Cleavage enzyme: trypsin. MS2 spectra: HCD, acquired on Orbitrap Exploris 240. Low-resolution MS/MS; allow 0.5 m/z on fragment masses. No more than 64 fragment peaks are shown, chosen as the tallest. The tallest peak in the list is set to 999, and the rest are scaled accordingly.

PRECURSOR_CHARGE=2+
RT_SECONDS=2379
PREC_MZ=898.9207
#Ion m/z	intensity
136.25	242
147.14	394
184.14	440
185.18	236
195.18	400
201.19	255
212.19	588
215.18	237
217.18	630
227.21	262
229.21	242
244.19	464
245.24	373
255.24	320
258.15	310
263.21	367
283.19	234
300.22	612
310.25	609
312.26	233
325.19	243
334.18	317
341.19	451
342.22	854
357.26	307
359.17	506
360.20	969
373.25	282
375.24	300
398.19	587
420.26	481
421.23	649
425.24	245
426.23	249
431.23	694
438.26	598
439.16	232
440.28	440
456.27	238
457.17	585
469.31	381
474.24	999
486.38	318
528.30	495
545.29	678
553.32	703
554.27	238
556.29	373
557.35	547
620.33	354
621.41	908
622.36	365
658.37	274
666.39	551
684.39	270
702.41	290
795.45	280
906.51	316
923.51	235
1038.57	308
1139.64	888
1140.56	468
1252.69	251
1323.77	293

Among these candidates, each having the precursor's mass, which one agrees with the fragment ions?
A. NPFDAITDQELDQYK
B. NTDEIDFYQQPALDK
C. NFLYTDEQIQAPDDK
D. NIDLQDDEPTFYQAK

Which one? A, NPFDAITDQELDQYK.

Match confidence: 0.99
Peak identities: 136.25 is imm(Y), 147.14 is y1, 184.14 is a2, 212.19 is b2, 310.25 is y2, 341.19 is b3-H2O, 342.22 is b3-NH3, 359.17 is b3, 420.26 is y3-H2O, 438.26 is y3, 439.16 is y3 M+1, 456.27 is b4-H2O, 474.24 is b4, 528.30 is b5-NH3, 545.29 is b5, 553.32 is y4, 554.27 is y4 M+1, 658.37 is b6, 666.39 is y5, 795.45 is y6, 923.51 is y7, 1038.57 is y8, 1139.64 is y9, 1140.56 is y9 M+1, 1252.69 is y10, 1323.77 is y11